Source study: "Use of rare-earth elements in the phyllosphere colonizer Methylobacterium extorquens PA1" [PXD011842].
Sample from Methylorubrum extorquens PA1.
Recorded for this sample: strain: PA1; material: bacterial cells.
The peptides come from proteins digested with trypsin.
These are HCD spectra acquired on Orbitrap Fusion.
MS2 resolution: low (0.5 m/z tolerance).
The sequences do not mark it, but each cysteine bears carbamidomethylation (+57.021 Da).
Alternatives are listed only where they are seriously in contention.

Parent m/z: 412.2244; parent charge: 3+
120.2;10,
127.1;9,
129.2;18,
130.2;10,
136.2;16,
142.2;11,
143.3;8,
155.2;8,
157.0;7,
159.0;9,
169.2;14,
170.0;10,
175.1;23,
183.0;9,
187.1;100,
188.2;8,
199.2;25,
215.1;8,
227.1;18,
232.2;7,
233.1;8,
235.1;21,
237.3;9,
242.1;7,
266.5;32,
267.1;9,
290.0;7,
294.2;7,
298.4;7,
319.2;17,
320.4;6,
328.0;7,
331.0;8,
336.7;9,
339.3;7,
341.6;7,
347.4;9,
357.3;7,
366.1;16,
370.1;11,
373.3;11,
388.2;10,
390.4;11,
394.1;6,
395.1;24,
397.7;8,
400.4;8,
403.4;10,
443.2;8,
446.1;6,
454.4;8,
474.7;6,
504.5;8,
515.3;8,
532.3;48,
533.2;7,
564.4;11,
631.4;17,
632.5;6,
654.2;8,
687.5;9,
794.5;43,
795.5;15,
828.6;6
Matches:
1) DVLIYVHGYR - 0.99
Modifications: none
Elemental formula: C58H87N15O15
Monoisotopic mass: 1233.6506 Da
Matched intensity: 44%
Backbone bonds with an ion: 7 of 9
From protein: Alpha/beta hydrolase (KEC54_01245, Q8RPA1)
Residues: 132-141
Species: Methylorubrum extorquens
Residues the ladder does not order: D1-V2, G8-Y9
Identified fragments: {"175.1": "y1+", "395.1": "y3+", "532.3": "y4+", "266.5": "y4++", "631.4": "y5+", "794.5": "y6+", "397.7": "y6++", "454.4": "y7++", "215.1": "b2+", "328.0": "b3+", "515.3": "y4-NH3+", "187.1": "a2+", "136.2": "imm(Y)", "533.2": "y4+ isotope", "632.5": "y5+ isotope", "795.5": "y6+ isotope"}